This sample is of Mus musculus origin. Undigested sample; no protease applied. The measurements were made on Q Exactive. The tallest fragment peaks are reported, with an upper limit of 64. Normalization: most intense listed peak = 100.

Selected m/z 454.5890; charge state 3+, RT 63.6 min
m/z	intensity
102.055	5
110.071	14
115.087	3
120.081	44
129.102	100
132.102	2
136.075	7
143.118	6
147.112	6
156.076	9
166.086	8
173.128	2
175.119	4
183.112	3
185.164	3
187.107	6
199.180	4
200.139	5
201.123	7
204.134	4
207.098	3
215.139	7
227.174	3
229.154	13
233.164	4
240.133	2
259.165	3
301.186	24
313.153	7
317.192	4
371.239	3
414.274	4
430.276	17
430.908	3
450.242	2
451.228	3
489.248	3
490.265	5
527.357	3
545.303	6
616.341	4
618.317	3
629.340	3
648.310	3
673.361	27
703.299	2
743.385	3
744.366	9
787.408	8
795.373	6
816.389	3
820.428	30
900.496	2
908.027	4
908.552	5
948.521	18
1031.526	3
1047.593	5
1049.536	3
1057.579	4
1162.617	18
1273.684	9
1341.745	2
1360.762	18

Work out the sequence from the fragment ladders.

The neutral mass calculated from the precursor m/z 454.5890 and charge 3+ is 1360.745 Da.

Starting from water plus a proton (19.018), the y series reads from the C-terminus:
y1 132.102: +113.084 = L/I
y? 430.276: +298.174 = residues left unassigned
y? 545.303: +115.027 = D
y? 616.341: +71.038 = A
y? 673.361: +57.020 = G
y? 820.428: +147.067 = F
y? 948.521: +128.093 = K
y? 1047.593: +99.072 = V
y? 1162.617: +115.024 = D
Delta mass, final y ion to intact peptide (MH+): 199.14 = tentatively A + K, order unknown

Sequence with mass gaps: [199.14 Da]DVKFGAD[298.174 Da]L. Each L may be isoleucine.

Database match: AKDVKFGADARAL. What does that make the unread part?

- AK: calculated 199.132, observed 199.14
- ARA: calculated 298.175, observed 298.174
The peptide's calculated mass is 1360.746 Da.

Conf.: confident
Fragment annotation: 120.081 is imm. F, 132.102 is y1, 183.112 is b2-NH3, 200.139 is b2, 430.276 is y4, 430.908 is y12^3+, 490.265 is int(DVKF), 545.303 is y5, 616.341 is y6, 673.361 is y7, 820.428 is y8, 948.521 is y9, 1047.593 is y10, 1162.617 is y11, 1273.684 is y12-NH3